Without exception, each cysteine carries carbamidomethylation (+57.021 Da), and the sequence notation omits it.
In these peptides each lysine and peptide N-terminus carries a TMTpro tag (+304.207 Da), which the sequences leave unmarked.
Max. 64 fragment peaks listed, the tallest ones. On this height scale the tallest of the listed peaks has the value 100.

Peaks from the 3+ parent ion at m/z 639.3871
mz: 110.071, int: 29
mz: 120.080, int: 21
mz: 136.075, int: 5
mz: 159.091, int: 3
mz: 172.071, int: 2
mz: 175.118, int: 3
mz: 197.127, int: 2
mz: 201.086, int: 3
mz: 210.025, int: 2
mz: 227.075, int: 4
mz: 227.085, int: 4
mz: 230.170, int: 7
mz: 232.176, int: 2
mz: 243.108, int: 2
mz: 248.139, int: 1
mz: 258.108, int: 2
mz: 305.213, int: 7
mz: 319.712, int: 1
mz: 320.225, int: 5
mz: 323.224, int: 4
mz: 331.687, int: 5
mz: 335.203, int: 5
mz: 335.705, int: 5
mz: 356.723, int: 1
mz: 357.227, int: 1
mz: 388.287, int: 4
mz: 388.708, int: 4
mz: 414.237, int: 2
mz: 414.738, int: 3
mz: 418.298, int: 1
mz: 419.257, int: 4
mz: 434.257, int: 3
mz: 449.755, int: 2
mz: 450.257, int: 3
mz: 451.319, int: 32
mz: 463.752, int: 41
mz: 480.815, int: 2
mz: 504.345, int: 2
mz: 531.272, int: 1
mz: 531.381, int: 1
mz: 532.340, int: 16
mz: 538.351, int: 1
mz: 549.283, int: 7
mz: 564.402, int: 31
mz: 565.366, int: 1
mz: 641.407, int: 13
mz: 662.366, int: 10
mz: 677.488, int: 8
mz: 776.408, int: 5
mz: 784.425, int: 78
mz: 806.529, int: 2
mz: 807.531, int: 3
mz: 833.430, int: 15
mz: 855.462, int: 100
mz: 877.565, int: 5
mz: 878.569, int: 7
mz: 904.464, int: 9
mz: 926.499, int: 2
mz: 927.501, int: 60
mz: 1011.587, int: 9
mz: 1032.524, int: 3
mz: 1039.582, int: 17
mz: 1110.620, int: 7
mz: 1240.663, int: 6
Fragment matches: y1 (451.32), y2 (564.40), y3 (677.49), y4 (806.53), y5 (877.57), b1 (419.26), b2 (532.34), b3++ (335.20), b4 (784.43), b5 (855.46), b6 (926.50), b6++ (463.75), b7 (1039.58), b8 (1110.62), a2 (504.35), a3 (641.41), a7 (1011.59), internal AE (201.09), internal DAA (258.11), Imm-H (110.07), cleaved tag (305.21)
Proposed peptide: NLHDAAIAEILK [almost certain, 99%]
Mods: only the fixed ones
Molecular formula: C74[13C]14H148N18[15N]4O24
Calculated mass: 1915.1388 Da
Bonds covered: 11 of 11
Measured neutral mass: 1915.139 Da
Order not shown by the fragments: none

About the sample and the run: Peptides were produced with trypsin as the protease. Source instrument: Orbitrap Exploris 480. Charge deconvolution was applied to those fragments whose charge was readable.